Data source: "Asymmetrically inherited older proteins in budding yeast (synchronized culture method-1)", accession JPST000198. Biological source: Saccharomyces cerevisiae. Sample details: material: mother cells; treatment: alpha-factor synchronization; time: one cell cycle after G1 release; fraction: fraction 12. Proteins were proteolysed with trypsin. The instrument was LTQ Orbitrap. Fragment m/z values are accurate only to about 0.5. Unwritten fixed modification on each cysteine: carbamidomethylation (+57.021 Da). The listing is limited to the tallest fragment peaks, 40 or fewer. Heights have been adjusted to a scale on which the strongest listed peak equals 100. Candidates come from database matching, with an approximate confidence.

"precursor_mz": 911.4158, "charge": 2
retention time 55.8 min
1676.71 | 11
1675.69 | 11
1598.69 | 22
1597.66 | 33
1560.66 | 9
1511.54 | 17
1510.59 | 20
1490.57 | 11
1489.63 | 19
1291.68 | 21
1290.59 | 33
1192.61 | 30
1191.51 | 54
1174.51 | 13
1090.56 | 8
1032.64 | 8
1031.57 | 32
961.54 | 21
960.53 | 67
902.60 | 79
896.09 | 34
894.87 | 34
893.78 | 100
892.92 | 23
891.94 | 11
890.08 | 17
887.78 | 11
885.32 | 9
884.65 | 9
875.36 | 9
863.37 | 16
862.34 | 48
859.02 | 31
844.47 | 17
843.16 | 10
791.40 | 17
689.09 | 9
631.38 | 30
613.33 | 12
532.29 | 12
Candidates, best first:
1) HSSGYVCAPMTNAIADK	99%
Modifications: only the fixed ones | Elemental formula: C76H120N22O26S2 | Precursor error: -0.8 ppm | Share of listed intensity explained: 68% | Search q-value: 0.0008 | Protein: 3,4-dihydroxy-2-butanone 4-phosphate synthase (RIB3, Q99258) | Residues: 50-66 | Taxon: Saccharomyces cerevisiae | Precursor neutral mass: 1820.817 Da | Order not shown by the fragments: G4-Y5, N12-I14
Annotated peaks: b5 (532.29); y6-H2O or b6-H2O (613.33); y6 (631.38); b7 (791.40); y16^2+ (843.16); b8 (862.34); y8 (863.37); precursor-H2O^2+ (902.60); y9 (960.53); y9 isotope (961.54); y10 (1031.57); y10 isotope (1032.64); b10 (1090.56); y11-NH3 (1174.51); y11 (1191.51); y11 isotope (1192.61); y12 (1290.59); y12 isotope (1291.68); b14 (1489.63); b14 isotope (1490.57); y14 (1510.59); y14 isotope (1511.54); b15 (1560.66); y15 (1597.66); y15 isotope (1598.69); b16 (1675.69); b16 isotope (1676.71)